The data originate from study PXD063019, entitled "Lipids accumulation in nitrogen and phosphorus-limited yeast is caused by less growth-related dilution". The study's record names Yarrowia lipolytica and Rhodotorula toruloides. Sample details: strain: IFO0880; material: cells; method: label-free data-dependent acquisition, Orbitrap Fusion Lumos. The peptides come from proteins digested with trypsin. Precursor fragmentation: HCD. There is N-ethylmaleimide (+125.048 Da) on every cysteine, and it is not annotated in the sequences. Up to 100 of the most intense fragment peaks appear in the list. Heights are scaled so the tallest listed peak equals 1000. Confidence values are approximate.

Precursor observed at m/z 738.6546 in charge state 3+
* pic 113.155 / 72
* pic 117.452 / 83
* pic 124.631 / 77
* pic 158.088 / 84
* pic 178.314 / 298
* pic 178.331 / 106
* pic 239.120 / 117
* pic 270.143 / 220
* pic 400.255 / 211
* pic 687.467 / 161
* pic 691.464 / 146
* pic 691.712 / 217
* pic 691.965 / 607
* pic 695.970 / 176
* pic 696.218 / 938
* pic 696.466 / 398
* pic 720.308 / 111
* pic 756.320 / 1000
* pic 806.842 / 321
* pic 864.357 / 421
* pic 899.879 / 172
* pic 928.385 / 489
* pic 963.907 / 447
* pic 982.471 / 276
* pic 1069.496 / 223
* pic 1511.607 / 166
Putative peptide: SSIAGADTPDDDSPASSHSGPSR
Match confidence: fairly confident
Other contenders: none
Modified residues: none
Elemental formula: C87H136N28O40
Precursor mass error: -2.2 ppm
Intensity explained: 50%
Backbone bonds with an ion: 8 of 22
Observed mass: 2212.942 Da
Peak labels:
* 270.143 = b3-H2O
* 756.320 = y15++
* 806.842 = y16++
* 864.357 = y17++
* 899.879 = b19++
* 928.385 = b20++
* 963.907 = y20++
* 982.471 = y10
* 1069.496 = y11
* 1511.607 = y15